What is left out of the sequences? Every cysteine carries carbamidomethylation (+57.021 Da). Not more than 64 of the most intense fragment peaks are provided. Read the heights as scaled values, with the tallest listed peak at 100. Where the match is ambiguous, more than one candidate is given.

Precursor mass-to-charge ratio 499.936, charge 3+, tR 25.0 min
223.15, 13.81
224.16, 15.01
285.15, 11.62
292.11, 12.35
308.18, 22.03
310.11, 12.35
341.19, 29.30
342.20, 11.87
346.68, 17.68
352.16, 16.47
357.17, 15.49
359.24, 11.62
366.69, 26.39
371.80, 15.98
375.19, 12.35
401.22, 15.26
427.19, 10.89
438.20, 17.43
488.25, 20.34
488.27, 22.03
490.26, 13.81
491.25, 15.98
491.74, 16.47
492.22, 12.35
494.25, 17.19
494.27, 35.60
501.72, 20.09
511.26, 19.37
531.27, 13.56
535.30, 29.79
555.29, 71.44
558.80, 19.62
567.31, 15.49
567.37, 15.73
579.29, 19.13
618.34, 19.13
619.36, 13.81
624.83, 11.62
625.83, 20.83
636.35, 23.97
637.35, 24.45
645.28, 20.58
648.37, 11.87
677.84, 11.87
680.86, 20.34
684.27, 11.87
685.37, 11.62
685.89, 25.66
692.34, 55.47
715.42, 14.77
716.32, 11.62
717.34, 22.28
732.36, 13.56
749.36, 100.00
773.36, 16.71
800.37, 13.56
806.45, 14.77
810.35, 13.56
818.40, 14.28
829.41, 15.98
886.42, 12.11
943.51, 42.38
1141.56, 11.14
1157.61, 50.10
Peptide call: HLNIGTIGHVDHGK (very high, 99%)
Calculated monoisotopic mass: 1496.7848 Da; Explained intensity: 48%; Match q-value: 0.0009; Species: Flavobacterium johnsoniae; Measured neutral mass: 1496.786 Da; Order not shown by the fragments: L2-N3, I4-G5, V10-D11, H12-K14
What each peak is:
* 223.15 = a2
* 285.15 = int. NIG
* 310.11 = int. DHG
* 341.19 = y3
* 346.68 = y6++
* 352.16 = int. HVD
* 375.19 = y7++
* 438.20 = y4-H2O
* 494.27 = prec-NH3+++
* 535.30 = b5
* 555.29 = y5
* 558.80 = y11-NH3++
* 567.31 = y11++
* 618.34 = b6-H2O
* 636.35 = b6
* 680.86 = y13++
* 692.34 = y6
* 749.36 = y7
* 806.45 = b8
* 943.51 = b9
* 1157.61 = b11

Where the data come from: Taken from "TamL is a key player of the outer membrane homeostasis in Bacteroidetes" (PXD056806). In terms of species, the sample is from Flavobacterium johnsoniae. Conditions of this sample: medium: CYE medium. Protease used: trypsin. Instrument = timsTOF Pro.